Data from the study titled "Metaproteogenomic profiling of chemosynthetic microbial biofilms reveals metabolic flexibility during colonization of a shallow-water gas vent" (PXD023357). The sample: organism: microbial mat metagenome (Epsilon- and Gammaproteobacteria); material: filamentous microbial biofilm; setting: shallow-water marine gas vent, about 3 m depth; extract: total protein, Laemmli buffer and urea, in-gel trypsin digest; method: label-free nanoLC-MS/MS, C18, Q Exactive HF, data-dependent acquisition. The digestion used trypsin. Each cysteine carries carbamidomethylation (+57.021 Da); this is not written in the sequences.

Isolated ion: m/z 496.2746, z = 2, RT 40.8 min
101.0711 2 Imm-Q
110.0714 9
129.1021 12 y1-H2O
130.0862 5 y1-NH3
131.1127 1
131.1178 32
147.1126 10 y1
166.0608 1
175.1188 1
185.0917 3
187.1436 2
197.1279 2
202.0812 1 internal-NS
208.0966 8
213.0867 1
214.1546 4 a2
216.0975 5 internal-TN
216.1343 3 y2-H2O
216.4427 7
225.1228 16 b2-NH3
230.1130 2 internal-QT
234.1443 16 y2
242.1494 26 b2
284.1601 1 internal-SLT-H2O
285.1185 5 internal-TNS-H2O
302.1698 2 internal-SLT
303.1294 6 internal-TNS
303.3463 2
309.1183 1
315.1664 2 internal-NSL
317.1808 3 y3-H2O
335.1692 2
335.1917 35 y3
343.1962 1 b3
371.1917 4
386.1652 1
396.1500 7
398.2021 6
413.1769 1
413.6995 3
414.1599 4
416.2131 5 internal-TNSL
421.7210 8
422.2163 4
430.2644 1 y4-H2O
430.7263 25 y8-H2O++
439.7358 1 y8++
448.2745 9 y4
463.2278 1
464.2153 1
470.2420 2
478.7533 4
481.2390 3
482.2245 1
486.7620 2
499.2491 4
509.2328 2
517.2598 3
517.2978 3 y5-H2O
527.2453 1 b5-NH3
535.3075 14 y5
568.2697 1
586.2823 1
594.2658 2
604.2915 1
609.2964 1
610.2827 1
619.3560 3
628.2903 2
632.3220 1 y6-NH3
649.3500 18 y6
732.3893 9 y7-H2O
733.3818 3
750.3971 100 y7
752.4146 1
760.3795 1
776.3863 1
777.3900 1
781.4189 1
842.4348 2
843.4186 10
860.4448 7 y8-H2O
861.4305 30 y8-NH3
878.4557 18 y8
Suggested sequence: IQTNSLTSK
How sure: 99%
PTMs: none; Formula: C41H74N12O16; Monoisotopic mass: 990.5346 Da; Intensity explained: 70%; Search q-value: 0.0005; Precursor neutral mass: 990.535 Da